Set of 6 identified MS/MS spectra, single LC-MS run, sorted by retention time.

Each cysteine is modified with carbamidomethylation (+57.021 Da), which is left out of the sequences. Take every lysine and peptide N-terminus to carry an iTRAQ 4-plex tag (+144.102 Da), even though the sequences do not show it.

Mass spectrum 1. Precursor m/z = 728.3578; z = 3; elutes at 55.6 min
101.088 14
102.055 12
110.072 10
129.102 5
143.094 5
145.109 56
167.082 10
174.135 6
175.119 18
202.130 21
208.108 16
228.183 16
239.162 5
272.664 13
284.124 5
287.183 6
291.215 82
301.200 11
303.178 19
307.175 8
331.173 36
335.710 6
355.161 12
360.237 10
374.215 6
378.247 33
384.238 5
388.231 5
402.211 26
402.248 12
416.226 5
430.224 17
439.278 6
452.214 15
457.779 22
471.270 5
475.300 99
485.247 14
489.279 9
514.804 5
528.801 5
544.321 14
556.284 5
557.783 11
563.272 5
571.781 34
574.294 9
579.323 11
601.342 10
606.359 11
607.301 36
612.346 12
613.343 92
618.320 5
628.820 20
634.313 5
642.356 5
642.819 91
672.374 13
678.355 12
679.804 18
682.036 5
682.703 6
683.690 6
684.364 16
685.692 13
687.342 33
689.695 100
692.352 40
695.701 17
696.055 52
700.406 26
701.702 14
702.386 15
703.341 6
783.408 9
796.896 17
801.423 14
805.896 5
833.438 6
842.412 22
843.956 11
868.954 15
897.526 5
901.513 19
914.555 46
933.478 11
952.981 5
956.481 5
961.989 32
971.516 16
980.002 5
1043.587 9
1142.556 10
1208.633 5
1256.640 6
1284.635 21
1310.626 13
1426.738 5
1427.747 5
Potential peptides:
1) GEATAERPGEAAVASS(+79.97)PSK | near certain, 98%
Peak annotations: 475.300 = y3, 642.819 = b12²⁺, 291.215 = y1, 145.109 = whole tag, 692.352 = b13²⁺, 331.173 = b2, 607.301 = b11²⁺, 571.781 = b10²⁺, 378.247 = y2, 402.211 = b3, 842.412 = b7-NH3, 1284.635 = b12, 202.130 = b1, 303.178 = a2, 695.701 = p-H3PO4³⁺, 430.224 = b7²⁺, 702.386 = y6-H3PO4, 485.247 = b4-H2O, 544.321 = y4-H3PO4, 272.664 = y4-H3PO4²⁺, 355.161 = internal-PGEA, 102.055 = Imm-E, 360.237 = y2-H2O, 1142.556 = b10, 574.294 = b5, 174.135 = a1, 703.341 = b6, 1256.640 = a12, 374.215 = a3, 805.896 = b16-H3PO4²⁺, 284.124 = internal-PGE, 556.284 = b5-H2O, 563.272 = b10-NH3²⁺

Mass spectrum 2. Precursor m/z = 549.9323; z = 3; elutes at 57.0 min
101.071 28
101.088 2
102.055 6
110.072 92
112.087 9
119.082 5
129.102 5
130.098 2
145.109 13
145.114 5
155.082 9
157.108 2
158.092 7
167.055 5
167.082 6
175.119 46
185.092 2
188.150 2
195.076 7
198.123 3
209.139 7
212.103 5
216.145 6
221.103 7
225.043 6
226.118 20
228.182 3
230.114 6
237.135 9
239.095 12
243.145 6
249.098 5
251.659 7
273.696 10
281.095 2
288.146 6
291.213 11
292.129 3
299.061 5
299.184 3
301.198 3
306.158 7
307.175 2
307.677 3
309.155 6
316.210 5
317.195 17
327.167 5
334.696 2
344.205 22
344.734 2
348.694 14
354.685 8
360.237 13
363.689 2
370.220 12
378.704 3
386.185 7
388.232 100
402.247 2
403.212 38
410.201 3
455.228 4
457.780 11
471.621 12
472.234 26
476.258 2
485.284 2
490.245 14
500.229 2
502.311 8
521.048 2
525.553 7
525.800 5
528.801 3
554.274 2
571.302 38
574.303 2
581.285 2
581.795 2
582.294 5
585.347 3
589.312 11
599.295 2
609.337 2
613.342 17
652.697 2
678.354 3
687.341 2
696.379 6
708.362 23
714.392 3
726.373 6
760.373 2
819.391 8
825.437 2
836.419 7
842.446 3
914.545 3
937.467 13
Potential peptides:
1) ATAPQTQHVS(+79.97)PMR | near certain, 99%
Peak annotations: 388.232 = b3, 110.072 = Imm-H, 175.119 = y1, 403.212 = y3, 571.302 = y5-H3PO4, 101.071 = Imm-Q, 472.234 = y4-H3PO4, 708.362 = y6-H3PO4, 226.118 = internal-PQ, 317.195 = b2, 613.342 = b5, 937.467 = y8-H3PO4, 145.109 = whole tag, 360.237 = a3, 370.220 = b3-H2O, 112.087 = Imm-R-NH3, 237.135 = internal-HV, 354.685 = y6-H3PO4²⁺, 158.092 = y1-NH3, 306.158 = y2, 386.185 = y3-NH3, 209.139 = internal-HV-CO, 836.419 = y7-H3PO4, 309.155 = internal-PQT-H2O, 216.145 = b1, 696.379 = b6-H2O, 230.114 = internal-QT, 327.167 = internal-PQT, 212.103 = internal-QT-H2O, 455.228 = internal-PQTQ, 585.347 = a5, 198.123 = internal-PQ-CO, 714.392 = b6, 299.184 = b2-H2O, 842.446 = b7, 188.150 = a1, 485.284 = b4, 574.303 = b10-H3PO4²⁺, 581.795 = y10-H3PO4²⁺, 157.108 = y1-H2O

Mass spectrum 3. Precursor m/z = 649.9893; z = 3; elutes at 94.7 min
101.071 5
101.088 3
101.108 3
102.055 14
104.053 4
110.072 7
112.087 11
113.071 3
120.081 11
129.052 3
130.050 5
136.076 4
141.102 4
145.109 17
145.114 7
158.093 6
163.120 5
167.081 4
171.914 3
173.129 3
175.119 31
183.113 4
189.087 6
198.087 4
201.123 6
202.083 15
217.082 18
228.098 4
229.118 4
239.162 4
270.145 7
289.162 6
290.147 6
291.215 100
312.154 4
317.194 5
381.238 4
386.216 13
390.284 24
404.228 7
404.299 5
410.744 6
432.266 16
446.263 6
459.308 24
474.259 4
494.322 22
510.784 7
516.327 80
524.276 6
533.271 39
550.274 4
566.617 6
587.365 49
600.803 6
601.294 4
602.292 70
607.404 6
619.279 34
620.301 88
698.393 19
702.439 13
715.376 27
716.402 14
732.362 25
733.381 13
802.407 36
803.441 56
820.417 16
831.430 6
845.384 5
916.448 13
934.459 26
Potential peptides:
1) TASESISNLSEAGS(+79.97)VK | near certain, 99%
Peak annotations: 291.215 = y1, 620.301 = b5, 516.327 = y4-H3PO4, 602.292 = b5-H2O, 803.441 = y7-H3PO4, 587.365 = y5-H3PO4, 533.271 = b4, 802.407 = b7-H2O, 715.376 = b6-H2O, 934.459 = b8, 390.284 = y2, 459.308 = y3-H3PO4, 217.082 = internal-SE, 145.109 = whole tag, 820.417 = b7, 202.083 = internal-SN, 716.402 = y6-H3PO4, 102.055 = Imm-E, 733.381 = b6, 916.448 = b8-H2O, 386.216 = b3-H2O, 404.228 = b3, 201.123 = internal-SI, 189.087 = internal-SE-CO, 317.194 = b2, 183.113 = internal-SI-H2O, 173.129 = internal-SI-CO

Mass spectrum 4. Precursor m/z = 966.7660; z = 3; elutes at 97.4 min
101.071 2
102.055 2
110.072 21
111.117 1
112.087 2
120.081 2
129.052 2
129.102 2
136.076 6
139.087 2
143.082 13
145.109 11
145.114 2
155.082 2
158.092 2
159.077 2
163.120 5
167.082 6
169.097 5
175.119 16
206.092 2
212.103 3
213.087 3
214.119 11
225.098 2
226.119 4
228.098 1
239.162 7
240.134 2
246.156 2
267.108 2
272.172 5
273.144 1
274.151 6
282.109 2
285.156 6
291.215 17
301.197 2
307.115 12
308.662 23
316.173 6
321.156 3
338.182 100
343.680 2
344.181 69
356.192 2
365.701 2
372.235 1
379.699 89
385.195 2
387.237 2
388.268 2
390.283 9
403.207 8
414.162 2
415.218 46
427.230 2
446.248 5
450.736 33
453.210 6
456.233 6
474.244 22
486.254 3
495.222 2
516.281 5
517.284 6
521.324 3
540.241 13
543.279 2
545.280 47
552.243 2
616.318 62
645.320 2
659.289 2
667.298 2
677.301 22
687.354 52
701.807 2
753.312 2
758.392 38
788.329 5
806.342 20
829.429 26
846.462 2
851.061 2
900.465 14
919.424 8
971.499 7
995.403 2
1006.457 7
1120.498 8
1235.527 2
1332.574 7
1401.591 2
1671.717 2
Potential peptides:
1) GGGSAAAAAAAAASGGGVS(+79.97)PDNSIEHSDYR | very likely, 85%
2) GGGSAAAAAAAAAS(+79.97)GGGVSPDNSIEHSDYR | long shot, 10%
Peak annotations (best match): 338.182 = y2, 616.318 = b7, 687.354 = b8, 545.280 = b6, 758.392 = b9, 829.429 = b10, 677.301 = y5, 474.244 = b5, 110.072 = Imm-H, 806.342 = y6, 175.119 = y1, 900.465 = b11, 143.082 = internal-AA, 540.241 = y4, 214.119 = internal-AAA, 145.109 = whole tag, 403.207 = b4, 919.424 = y7, 1120.498 = y9, 1332.574 = y11, 1006.457 = y8, 971.499 = b12, 136.076 = Imm-Y, 456.233 = b5-H2O, 517.284 = a6, 453.210 = y3, 316.173 = b3, 285.156 = internal-AAAA, 788.329 = y6-H2O, 446.248 = a5, 213.087 = internal-PD, 321.156 = y2-NH3, 158.092 = y1-NH3, 225.098 = internal-HS, 102.055 = Imm-E, 112.087 = Imm-R-NH3, 1235.527 = y10, 552.243 = y9-NH3²⁺, 267.108 = internal-EH, 414.162 = internal-PDNS, 1401.591 = y12-H3PO4, 159.077 = internal-SA, 659.289 = y5-H2O, 495.222 = y8-NH3²⁺, 385.195 = b4-H2O

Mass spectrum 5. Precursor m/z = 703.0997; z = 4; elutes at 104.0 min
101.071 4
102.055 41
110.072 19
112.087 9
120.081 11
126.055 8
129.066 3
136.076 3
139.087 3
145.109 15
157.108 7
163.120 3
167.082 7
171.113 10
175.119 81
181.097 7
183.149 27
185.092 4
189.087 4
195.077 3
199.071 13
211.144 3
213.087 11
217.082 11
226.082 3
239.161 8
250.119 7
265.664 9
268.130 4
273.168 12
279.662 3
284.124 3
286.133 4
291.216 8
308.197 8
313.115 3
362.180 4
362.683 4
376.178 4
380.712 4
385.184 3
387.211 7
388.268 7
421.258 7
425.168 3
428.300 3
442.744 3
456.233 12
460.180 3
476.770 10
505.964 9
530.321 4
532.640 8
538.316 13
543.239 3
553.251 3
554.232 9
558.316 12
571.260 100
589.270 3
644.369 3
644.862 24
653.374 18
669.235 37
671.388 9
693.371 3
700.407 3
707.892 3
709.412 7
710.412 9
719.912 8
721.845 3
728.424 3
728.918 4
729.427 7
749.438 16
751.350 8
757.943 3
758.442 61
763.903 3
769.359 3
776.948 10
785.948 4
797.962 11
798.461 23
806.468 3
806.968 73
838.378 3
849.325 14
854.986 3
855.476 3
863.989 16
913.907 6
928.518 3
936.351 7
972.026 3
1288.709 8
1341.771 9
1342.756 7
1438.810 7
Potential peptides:
1) QNS(+79.97)DPTSENPPLPTRIEKFDR | near certain, 99%
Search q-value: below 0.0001
Peak annotations: 571.260 = b4-H3PO4, 175.119 = y1, 806.968 = y12²⁺, 758.442 = y11²⁺, 102.055 = Imm-E, 669.235 = b4, 183.149 = internal-PL-CO, 644.862 = y9-NH3²⁺, 798.461 = y12-NH3²⁺, 653.374 = y9²⁺, 749.438 = y11-H2O²⁺, 863.989 = y13²⁺, 145.109 = whole tag, 849.325 = b6-H2O, 199.071 = internal-SE-H2O, 538.316 = y12³⁺, 273.168 = b1, 456.233 = b3-H3PO4, 797.962 = y12-H2O²⁺, 120.081 = Imm-F, 213.087 = internal-DP, 217.082 = internal-SE, 112.087 = Imm-R-NH3, 505.964 = y11³⁺, 308.197 = internal-PPL, 1288.709 = y9-NH3, 387.211 = b2, 936.351 = b7-H2O, 157.108 = y1-H2O, 709.412 = y4, 189.087 = internal-TS, 101.071 = Imm-Q, 185.092 = internal-DP-CO, 211.144 = internal-PL, 769.359 = b6-H3PO4, 854.986 = y13-H2O²⁺, 972.026 = y15²⁺, 855.476 = y13-NH3²⁺, 644.369 = y9-H2O²⁺, 928.518 = y14²⁺

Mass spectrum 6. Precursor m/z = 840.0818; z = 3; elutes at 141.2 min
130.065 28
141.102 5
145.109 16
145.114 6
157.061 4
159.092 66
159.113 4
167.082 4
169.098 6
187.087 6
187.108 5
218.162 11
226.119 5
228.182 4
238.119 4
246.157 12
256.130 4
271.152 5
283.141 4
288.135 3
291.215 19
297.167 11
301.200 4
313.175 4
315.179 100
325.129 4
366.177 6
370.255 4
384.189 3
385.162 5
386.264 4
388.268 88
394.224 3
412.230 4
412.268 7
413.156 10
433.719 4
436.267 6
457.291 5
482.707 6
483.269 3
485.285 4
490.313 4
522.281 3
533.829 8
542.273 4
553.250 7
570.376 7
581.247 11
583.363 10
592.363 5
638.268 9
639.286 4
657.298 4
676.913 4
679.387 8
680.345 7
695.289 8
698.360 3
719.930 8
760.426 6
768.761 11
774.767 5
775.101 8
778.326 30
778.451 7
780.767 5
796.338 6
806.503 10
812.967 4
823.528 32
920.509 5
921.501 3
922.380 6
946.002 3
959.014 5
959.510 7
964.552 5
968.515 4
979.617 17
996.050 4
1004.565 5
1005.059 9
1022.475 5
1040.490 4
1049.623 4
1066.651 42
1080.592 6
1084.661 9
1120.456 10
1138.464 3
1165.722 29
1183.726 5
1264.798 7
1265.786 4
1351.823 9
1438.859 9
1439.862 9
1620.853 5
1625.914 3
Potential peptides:
1) TS(+79.97)PAGGTWSSVVSGVPRLS(+79.97)PK | near certain, 99%
Peak annotations: 315.179 = b2-H3PO4, 388.268 = y2, 159.092 = Imm-W, 1066.651 = y9-H3PO4, 823.528 = y6-H3PO4, 778.326 = b7-H2O, 1165.722 = y10-H3PO4, 291.215 = y1, 979.617 = y8-H3PO4, 145.109 = whole tag, 246.157 = b1, 218.162 = a1, 581.247 = b4, 413.156 = b2, 583.363 = y10-H3PO4²⁺, 1005.059 = y19-H3PO4²⁺+i, 1351.823 = y12-H3PO4, 1439.862 = y13-H3PO4+i, 1438.859 = y13-H3PO4, 638.268 = b5, 719.930 = y13-H3PO4²⁺, 695.289 = b6, 533.829 = y9-H3PO4²⁺, 412.268 = y6-H3PO4²⁺, 570.376 = y4-H3PO4, 1264.798 = y11-H3PO4, 553.250 = a4, 169.098 = internal-PA, 796.338 = b7, 187.108 = internal-SV, 1004.565 = y19-H3PO4²⁺, 920.509 = y17-H3PO4²⁺, 385.162 = a2, 457.291 = y3-H3PO4, 141.102 = internal-PA-CO, 226.119 = internal-PAG, 370.255 = y2-H2O, 283.141 = internal-PAGG, 812.967 = y14-H3PO4²⁺, 490.313 = y8-H3PO4²⁺, 412.230 = b3-H3PO4, 159.113 = internal-SV-CO, 483.269 = b4-H3PO4, 384.189 = internal-PAGGT, 1138.464 = b10-H2O, 288.135 = internal-TW, 698.360 = b7-H3PO4, 921.501 = y6

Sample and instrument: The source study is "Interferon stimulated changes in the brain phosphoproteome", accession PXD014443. The sample material stems from Mus musculus. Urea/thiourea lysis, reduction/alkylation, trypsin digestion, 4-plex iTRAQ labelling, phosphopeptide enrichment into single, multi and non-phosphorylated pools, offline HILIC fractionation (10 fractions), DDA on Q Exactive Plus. Sample conditions: material: primary astrocytes; extract: singly phosphorylated peptides; fraction: 2. Digestion: trypsin.